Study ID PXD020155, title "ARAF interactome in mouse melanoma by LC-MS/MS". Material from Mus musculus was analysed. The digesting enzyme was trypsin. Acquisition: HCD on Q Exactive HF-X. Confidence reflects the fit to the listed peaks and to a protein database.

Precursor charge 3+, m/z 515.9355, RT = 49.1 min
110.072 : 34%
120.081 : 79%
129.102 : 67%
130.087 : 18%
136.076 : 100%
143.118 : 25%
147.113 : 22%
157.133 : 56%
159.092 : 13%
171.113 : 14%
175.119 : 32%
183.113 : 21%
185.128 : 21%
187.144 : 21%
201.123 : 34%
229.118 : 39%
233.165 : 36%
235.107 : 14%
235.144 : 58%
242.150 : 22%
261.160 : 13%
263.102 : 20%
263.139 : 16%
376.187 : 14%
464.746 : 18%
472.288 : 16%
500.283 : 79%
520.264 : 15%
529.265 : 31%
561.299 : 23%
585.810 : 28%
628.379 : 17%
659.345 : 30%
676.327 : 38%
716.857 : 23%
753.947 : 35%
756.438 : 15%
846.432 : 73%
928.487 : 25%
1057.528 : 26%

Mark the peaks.
Imm-F (120.081) | y1 (175.119) | a2 (201.123) | b2 (229.118) | b3 (376.187) | y8++ (464.746) | y4 (500.283) | y9-H2O++ (520.264) | y9++ (529.265) | y10++ (585.810) | y5 (628.379) | y11++ (659.345) | y12++ (716.857) | y6 (756.438) | y8 (928.487) | y9 (1057.528)

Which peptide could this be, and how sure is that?
LDFLEGDQKPVER, 99%

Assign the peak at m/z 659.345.
The peak at m/z 659.345 comes from y11++, that is, the last 11 residues (FLEGDQKPVER), charge 2+.